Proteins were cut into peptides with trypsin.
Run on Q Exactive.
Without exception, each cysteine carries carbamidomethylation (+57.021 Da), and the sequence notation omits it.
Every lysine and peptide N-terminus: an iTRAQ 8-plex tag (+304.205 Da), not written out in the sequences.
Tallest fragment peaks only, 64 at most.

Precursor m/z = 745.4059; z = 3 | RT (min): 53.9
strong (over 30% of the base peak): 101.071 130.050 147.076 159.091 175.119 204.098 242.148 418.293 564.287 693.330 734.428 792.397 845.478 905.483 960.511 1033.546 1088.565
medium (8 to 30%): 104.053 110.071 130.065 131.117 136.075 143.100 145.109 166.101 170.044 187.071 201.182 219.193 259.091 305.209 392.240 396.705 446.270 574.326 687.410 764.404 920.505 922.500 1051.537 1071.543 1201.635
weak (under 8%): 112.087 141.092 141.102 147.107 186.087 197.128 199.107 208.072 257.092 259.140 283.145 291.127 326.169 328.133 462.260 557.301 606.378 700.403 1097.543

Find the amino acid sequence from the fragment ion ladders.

In neutral form, the 3+ precursor at m/z 745.4059 has a mass of 2233.196 Da.

y series, reading in from the C-terminus, initial value water plus a proton (19.018):
y1 175.119: +156.101 = R
y? 446.270: +271.151 = an open gap
y? 574.326: +128.056 = Q
y? 687.410: +113.084 = L/I
y? 845.478: +158.068 = a mass that would fit A + S, or G + T
y? 960.511: +115.033 = D
y? 1088.565: +128.054 = Q
y? 1201.635: +113.070 = L/I
How far from the last y ion to MH+? 1032.57 = an open gap

b fragments, read from the N-terminus, starting with one proton (1.007):
b1 392.240: +391.233 = S with the terminal +304.21
b3 564.287: +172.047 = a mass that would fit D + G
b4 693.330: +129.043 = E
b5 792.397: +99.067 = V
b6 905.483: +113.086 = L/I
b7 1033.546: +128.063 = Q

Partial sequence: S[gap 172.047]EVLQLQD[gap 158.068]LQ[gap 271.151]R. Read L as L or I.

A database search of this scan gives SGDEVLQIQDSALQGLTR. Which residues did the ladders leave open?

The gap of 172.047 is GD, calculated 172.048.
The gap of 158.068 is SA, calculated 158.069.
The gap of 271.151 is GLT, calculated 271.153.
Peptide mass: 2233.186 Da (calculated).

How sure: 90%
Peak labels: imm. Q 101.071 | imm. R-NH3 112.087 | y1 175.119 | int QG 186.087 | int LQ 242.148 | y2-NH3 259.140 | cleaved tag 305.209 | b1 392.240 | y4 446.270 | y5-NH3 557.301 | b3 564.287 | y5 574.326 | y6 687.410 | b4 693.330 | a5 764.404 | b5 792.397 | y8 845.478 | b6 905.483 | y9 960.511 | b7 1033.546 | y10-NH3 1071.543 | y10 1088.565 | y11 1201.635